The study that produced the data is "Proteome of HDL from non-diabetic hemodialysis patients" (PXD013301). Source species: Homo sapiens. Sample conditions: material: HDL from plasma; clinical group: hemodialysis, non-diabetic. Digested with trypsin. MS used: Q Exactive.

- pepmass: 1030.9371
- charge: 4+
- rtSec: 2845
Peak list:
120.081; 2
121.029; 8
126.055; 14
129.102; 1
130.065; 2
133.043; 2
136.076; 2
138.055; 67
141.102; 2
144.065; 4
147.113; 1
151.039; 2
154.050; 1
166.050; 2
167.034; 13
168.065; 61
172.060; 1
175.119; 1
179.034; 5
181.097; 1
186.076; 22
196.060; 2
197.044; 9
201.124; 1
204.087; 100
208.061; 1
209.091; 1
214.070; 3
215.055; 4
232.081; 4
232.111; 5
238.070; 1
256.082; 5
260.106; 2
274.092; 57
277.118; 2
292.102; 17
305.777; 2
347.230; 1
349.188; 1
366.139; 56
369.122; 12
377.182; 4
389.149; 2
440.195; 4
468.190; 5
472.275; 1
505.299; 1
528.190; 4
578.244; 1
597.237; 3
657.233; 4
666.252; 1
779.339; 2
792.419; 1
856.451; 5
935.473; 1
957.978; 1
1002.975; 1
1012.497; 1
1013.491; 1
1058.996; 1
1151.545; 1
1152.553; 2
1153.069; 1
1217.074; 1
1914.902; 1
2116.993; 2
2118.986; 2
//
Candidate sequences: not identified